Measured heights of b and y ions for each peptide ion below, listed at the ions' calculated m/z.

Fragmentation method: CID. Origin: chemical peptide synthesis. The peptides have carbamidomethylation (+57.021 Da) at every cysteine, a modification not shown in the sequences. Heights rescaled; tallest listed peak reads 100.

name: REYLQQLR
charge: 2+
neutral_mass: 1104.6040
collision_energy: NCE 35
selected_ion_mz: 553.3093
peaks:
175.119/41 "y1"
286.151/9 "b2"
288.203/5 "y2"
345.682/14 "b5^2"
409.711/9 "b6^2"
416.262/9 "y3"
449.214/14 "b3"
466.253/9 "b7^2"
544.320/100 "y4"
562.298/41 "b4"
657.404/18 "y5"
690.357/55 "b5"
818.416/68 "b6"
820.468/59 "y6"
931.500/100 "b7"
949.510/73 "y7"

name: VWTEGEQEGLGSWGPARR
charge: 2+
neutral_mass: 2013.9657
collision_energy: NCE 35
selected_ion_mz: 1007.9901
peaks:
387.203/2 "b3"
499.310/3 "y4"
500.278/1 "y9^2"
516.245/3 "b4"
528.789/15 "y10^2"
556.331/5 "y5"
573.267/3 "b5"
657.339/19 "y12^2"
702.309/4 "b6"
721.860/2 "y13^2"
742.411/6 "y6"
750.371/98 "y14^2"
814.892/8 "y15^2"
829.443/4 "y7"
830.368/8 "b7"
865.416/14 "y16^2"
886.464/5 "y8"
920.934/6 "b17^2"
958.456/12 "y17^2"
959.411/14 "b8"
999.548/100 "y9"
1016.432/2 "b9"
1056.570/36 "y10"
1129.516/4 "b10"
1185.612/3 "y11"
1186.537/3 "b11"
1273.570/2 "b12"
1313.671/2 "y12"
1442.714/2 "y13"
1459.649/1 "b13"
1516.670/2 "b14"
1628.778/2 "y15"
1840.861/15 "b17"

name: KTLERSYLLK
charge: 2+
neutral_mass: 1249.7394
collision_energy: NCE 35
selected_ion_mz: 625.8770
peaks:
230.150/2 "b2"
260.197/12 "y2"
373.281/4 "y3"
390.242/1 "y6^2"
439.740/2 "b7^2"
454.764/1 "y7^2"
472.277/4 "b4"
496.282/32 "b8^2"
511.306/6 "y8^2"
536.344/3 "y4"
552.824/100 "b9^2"
561.830/98 "y9^2"
715.410/2 "b6"
779.477/13 "y6"
878.473/11 "b7"
908.520/6 "y7"
991.557/45 "b8"
1021.604/16 "y8"
1104.641/58 "b9"
1122.652/26 "y9"

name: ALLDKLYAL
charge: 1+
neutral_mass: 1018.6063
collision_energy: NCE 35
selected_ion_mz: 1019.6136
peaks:
413.239/5 "b4"
541.334/10 "b5"
607.381/6 "y5"
654.419/38 "b6"
722.408/4 "y6"
817.482/74 "b7"
835.492/4 "y7"
888.519/100 "b8"

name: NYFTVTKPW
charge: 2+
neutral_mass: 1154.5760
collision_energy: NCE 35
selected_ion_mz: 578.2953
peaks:
205.097/33 "y1"
278.114/33 "b2"
302.150/62 "y2"
315.684/4 "y5^2"
366.208/3 "y6^2"
425.182/42 "b3"
427.724/5 "b7^2"
430.245/27 "y3"
439.742/4 "y7^2"
476.250/33 "b8^2"
521.274/10 "y8^2"
526.230/20 "b4"
531.293/47 "y4"
625.298/22 "b5"
630.361/28 "y5"
726.346/24 "b6"
731.409/53 "y6"
854.441/57 "b7"
878.477/100 "y7"
951.493/33 "b8"
1041.540/16 "y8"

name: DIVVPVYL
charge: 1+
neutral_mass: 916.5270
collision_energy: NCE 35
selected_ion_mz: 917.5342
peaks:
295.165/8 "y2"
328.187/5 "b3"
427.255/6 "b4"
491.286/100 "y4"
524.308/3 "b5"
590.355/10 "y5"
623.376/10 "b6"
689.423/4 "y6"
786.440/30 "b7"

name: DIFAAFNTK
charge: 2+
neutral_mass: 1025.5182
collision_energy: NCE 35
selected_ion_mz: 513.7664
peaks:
229.118/26 "b2"
248.160/4 "y2"
362.203/9 "y3"
376.187/17 "b3"
399.711/38 "y7^2"
447.224/21 "b4"
456.253/1 "y8^2"
509.272/1 "y4"
518.261/4 "b5"
580.309/34 "y5"
651.346/39 "y6"
665.329/7 "b6"
779.372/2 "b7"
798.414/100 "y7"
880.420/2 "b8"

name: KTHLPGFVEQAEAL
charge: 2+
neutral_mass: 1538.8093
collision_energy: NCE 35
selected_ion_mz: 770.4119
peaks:
367.209/2 "b3"
480.293/23 "b4"
531.277/2 "y5"
569.306/3 "b10^2"
604.825/13 "b11^2"
655.841/4 "y12^2"
660.320/10 "y6"
669.346/60 "b12^2"
704.865/100 "b13^2"
706.364/2 "y13^2"
759.388/2 "y7"
781.436/5 "b7"
880.504/10 "b8"
1009.547/7 "b9"
1060.531/42 "y10"
1137.605/6 "b10"
1173.615/5 "y11"
1208.642/5 "b11"
1310.674/2 "y12"
1337.685/1 "b12"

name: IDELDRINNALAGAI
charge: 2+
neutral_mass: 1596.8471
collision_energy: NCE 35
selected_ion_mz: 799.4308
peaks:
260.160/2 "y3"
331.198/6 "y4"
358.161/1 "b3"
444.282/5 "y5"
515.319/3 "y6"
577.794/5 "b10^2"
620.854/4 "y12^2"
629.362/3 "y7"
634.336/7 "b11^2"
669.854/16 "b12^2"
685.375/1 "y13^2"
698.365/24 "b13^2"
733.884/100 "b14^2"
742.373/6 "b6"
743.405/7 "y8"
855.457/11 "b7"
856.489/6 "y9"
969.500/7 "b8"
1012.590/1 "y10"
1083.543/9 "b9"
1127.617/1 "y11"
1154.580/15 "b10"
1240.701/1 "y12"
1267.664/29 "b11"
1338.701/12 "b12"
1395.723/2 "b13"

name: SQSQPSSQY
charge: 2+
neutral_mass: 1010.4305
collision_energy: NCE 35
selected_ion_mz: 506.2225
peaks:
182.081/7 "y1"
216.098/8 "b2"
303.130/2 "b3"
310.140/2 "y2"
397.172/5 "y3"
431.188/62 "b4"
484.204/7 "y4"
528.241/2 "b5"
581.257/100 "y5"
615.273/5 "b6"
702.305/3 "b7"
709.315/2 "y6"
830.364/10 "b8"

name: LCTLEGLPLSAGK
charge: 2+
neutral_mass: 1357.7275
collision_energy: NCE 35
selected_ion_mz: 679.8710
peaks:
204.134/2 "y2"
274.122/22 "b2"
275.171/5 "y3"
362.203/10 "y4"
375.170/13 "b3"
475.287/2 "y5"
488.254/10 "b4"
543.314/2 "y11^2"
572.340/100 "y6"
617.296/31 "b5"
623.329/8 "y12^2"
685.424/5 "y7"
742.446/97 "y8"
787.402/40 "b7"
871.488/64 "y9"
884.455/2 "b8"
984.572/31 "y10"
997.539/10 "b9"
1084.571/8 "b10"
1085.620/93 "y11"
1155.608/11 "b11"
1212.629/2 "b12"